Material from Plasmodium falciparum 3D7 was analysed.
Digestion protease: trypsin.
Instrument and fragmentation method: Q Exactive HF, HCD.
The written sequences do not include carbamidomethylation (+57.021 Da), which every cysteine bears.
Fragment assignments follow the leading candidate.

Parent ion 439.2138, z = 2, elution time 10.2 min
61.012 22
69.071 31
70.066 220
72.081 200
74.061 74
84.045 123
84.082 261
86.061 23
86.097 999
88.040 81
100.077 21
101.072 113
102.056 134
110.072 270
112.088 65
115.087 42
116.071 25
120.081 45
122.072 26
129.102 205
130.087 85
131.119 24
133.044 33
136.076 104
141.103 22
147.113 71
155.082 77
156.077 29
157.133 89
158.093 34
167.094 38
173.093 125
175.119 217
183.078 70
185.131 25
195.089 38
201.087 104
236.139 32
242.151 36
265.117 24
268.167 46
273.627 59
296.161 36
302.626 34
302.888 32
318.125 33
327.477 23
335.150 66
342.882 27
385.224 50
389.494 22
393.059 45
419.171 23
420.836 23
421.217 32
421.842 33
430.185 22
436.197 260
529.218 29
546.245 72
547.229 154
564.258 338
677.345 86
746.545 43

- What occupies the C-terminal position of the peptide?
  That is arginine (R).

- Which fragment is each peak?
  86.097 is imm(L/I), 564.258 is y4, 436.197 is y3, 175.119 is y1, 547.229 is y4-NH3, 102.056 is a1, 173.093 is a2, 84.045 is imm(E-H2O), 101.072 is imm(Q), 201.087 is b2, 157.133 is int AI-CO, 677.345 is y5, 74.061 is imm(T), 546.245 is y4-H2O, 183.078 is b2-H2O, 335.150 is y2, 112.088 is imm(R-NH3), 273.627 is y4-H2O++, 242.151 is int IQ, 296.161 is b3-H2O, 158.093 is y1-NH3, 318.125 is y2-NH3, 133.044 is imm(C(cam)), 185.131 is int AI, 419.171 is y3-NH3

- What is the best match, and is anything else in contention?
  1) EAIQTCR - 0.99

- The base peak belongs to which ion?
  Assignment for m/z 86.097: imm(L/I), i.e. the immonium ion of leucine or isoleucine.